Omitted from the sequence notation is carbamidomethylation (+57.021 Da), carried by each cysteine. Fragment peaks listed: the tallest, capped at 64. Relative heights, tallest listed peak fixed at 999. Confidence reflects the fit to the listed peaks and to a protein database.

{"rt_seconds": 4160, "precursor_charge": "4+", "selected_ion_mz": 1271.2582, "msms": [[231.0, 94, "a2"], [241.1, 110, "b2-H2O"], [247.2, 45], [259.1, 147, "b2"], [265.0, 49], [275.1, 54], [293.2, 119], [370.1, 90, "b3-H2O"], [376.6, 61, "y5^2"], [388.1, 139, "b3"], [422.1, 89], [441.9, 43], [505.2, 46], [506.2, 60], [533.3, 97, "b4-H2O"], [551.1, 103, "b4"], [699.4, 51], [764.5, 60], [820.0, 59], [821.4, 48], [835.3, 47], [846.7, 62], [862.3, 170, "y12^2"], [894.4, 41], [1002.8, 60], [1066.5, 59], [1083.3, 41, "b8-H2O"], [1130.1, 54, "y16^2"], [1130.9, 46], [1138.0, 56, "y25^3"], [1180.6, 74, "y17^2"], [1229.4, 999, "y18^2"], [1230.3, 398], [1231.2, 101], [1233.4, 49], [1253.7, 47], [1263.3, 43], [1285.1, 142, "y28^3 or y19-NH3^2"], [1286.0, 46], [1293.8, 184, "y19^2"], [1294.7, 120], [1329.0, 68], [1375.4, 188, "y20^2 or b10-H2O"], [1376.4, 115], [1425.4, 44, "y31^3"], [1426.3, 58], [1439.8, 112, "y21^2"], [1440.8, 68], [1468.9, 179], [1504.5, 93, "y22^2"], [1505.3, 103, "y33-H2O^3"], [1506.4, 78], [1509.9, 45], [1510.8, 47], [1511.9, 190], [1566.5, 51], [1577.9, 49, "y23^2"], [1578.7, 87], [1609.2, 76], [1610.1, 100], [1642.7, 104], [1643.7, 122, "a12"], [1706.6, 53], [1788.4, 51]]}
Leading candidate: EEEYEEYEEYDYKEFEEYEPTEEYDQYEEYEEREYER, 0.90
Modified residues: none; Elemental formula: C225H293N45O91; Theoretical neutral mass: 5080.9683 Da; Precursor error: +7.0 ppm; Intensity explained: 50%; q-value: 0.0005; Protein match: Titin (TTN, Q8WZ42); Measured neutral mass: 5081.004 Da

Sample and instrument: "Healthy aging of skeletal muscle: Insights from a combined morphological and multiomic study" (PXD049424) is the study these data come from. The sample was obtained from Homo sapiens. The sample: material: skeletal muscle biopsy; clinical group: healthy (no neuromuscular disorder); extract: whole tissue protein lysate, tryptic digest. Peptides were generated by digestion with trypsin. Recorded with HCD fragmentation (instrument: Orbitrap Fusion Lumos). Fragments were measured at unit resolution, so match them within 0.5 m/z.